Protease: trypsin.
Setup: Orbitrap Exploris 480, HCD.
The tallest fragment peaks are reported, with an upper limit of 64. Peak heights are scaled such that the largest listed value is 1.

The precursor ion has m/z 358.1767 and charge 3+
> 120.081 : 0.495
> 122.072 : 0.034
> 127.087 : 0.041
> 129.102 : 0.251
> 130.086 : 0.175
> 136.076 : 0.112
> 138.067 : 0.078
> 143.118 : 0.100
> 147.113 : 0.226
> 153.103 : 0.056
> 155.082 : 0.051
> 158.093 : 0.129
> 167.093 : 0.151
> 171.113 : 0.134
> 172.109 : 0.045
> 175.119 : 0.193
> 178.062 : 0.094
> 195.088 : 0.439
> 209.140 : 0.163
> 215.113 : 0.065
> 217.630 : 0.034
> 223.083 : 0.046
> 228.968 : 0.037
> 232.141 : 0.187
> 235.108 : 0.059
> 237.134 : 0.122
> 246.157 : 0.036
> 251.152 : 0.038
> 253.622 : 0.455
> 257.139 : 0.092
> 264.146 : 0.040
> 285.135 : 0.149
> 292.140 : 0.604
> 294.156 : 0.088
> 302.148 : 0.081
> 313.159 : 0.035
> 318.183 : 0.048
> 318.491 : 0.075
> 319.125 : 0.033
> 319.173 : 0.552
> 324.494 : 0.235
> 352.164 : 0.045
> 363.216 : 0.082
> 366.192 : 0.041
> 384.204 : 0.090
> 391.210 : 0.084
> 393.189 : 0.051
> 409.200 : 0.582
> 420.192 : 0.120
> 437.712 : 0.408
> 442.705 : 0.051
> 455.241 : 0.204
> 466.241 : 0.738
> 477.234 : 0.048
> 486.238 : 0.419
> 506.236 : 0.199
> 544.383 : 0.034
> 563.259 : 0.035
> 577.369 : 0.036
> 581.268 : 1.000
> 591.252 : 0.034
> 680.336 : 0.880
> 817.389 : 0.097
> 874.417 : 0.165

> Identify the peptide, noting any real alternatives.
TPGHVDFSGR - 0.99

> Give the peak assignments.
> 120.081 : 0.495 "immonium F"
> 122.072 : 0.034 "unassigned"
> 127.087 : 0.041 "int PG-28"
> 129.102 : 0.251 "unassigned"
> 130.086 : 0.175 "unassigned"
> 136.076 : 0.112 "unassigned"
> 138.067 : 0.078 "unassigned"
> 143.118 : 0.100 "unassigned"
> 147.113 : 0.226 "unassigned"
> 153.103 : 0.056 "unassigned"
> 155.082 : 0.051 "int PG"
> 158.093 : 0.129 "y1-17"
> 167.093 : 0.151 "int GH-28"
> 171.113 : 0.134 "a2"
> 172.109 : 0.045 "unassigned"
> 175.119 : 0.193 "y1"
> 178.062 : 0.094 "unassigned"
> 195.088 : 0.439 "int GH"
> 209.140 : 0.163 "int HV-28"
> 215.113 : 0.065 "y2-17"
> 217.630 : 0.034 "unassigned"
> 223.083 : 0.046 "unassigned"
> 228.968 : 0.037 "unassigned"
> 232.141 : 0.187 "y2"
> 235.108 : 0.059 "int FS"
> 237.134 : 0.122 "int HV"
> 246.157 : 0.036 "unassigned"
> 251.152 : 0.038 "unassigned"
> 253.622 : 0.455 "unassigned"
> 257.139 : 0.092 "unassigned"
> 264.146 : 0.040 "unassigned"
> 285.135 : 0.149 "unassigned"
> 292.140 : 0.604 "int PGH"
> 294.156 : 0.088 "int GHV"
> 302.148 : 0.081 "y3-17"
> 313.159 : 0.035 "unassigned"
> 318.183 : 0.048 "unassigned"
> 318.491 : 0.075 "unassigned"
> 319.125 : 0.033 "unassigned"
> 319.173 : 0.552 "y3"
> 324.494 : 0.235 "y9^3"
> 352.164 : 0.045 "int HVD"
> 363.216 : 0.082 "unassigned"
> 366.192 : 0.041 "unassigned"
> 384.204 : 0.090 "unassigned"
> 391.210 : 0.084 "int PGHV"
> 393.189 : 0.051 "b4"
> 409.200 : 0.582 "y7^2"
> 420.192 : 0.120 "unassigned"
> 437.712 : 0.408 "y8^2"
> 442.705 : 0.051 "unassigned"
> 455.241 : 0.204 "unassigned"
> 466.241 : 0.738 "y4"
> 477.234 : 0.048 "y9-18^2"
> 486.238 : 0.419 "y9^2"
> 506.236 : 0.199 "int PGHVD"
> 544.383 : 0.034 "unassigned"
> 563.259 : 0.035 "y5-18"
> 577.369 : 0.036 "unassigned"
> 581.268 : 1.000 "y5"
> 591.252 : 0.034 "unassigned"
> 680.336 : 0.880 "y6"
> 817.389 : 0.097 "y7"
> 874.417 : 0.165 "y8"